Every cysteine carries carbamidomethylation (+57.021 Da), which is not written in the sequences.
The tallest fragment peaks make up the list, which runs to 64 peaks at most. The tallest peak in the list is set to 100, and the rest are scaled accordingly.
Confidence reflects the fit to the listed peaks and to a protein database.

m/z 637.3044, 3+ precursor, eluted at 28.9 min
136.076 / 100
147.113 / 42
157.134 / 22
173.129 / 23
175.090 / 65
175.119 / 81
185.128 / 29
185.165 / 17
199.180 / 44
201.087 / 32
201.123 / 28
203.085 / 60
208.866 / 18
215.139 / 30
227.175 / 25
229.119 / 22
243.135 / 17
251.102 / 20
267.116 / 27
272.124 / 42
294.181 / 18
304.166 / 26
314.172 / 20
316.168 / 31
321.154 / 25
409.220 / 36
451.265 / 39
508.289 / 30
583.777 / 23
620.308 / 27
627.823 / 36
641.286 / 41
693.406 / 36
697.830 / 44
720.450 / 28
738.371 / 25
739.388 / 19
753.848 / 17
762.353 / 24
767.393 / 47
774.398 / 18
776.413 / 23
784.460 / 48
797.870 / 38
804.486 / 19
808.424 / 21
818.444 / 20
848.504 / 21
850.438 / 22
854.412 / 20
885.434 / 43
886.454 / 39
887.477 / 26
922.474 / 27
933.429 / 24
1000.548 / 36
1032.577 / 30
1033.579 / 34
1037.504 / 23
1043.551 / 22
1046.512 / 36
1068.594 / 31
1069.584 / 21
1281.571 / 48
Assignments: 175.12 y1, 409.22 y3, 508.29 y4, 693.41 y6, 808.42 y7, 922.47 y8, 1037.50 y9, 583.78 y10++, 1281.57 y11, 641.29 y11++, 697.83 y12++, 762.35 y13++, 797.87 y14++, 854.41 y15++, 203.09 b2, 316.17 b3, 175.09 a2, 314.17 internal IAE
Matches:
- AMIAEIDEDNDGKVSFR, probability 99%
Modifications: none
Error: +1.4 ppm
Intensity explained: 33%

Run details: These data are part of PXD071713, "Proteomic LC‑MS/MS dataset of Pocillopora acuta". The sample originates from Pocillopora acuta. Sample details: material: whole larvae (pool of 10); time: planula larva. Digestion was done with trypsin. Spectra were acquired by HCD fragmentation; the instrument was Q Exactive HF.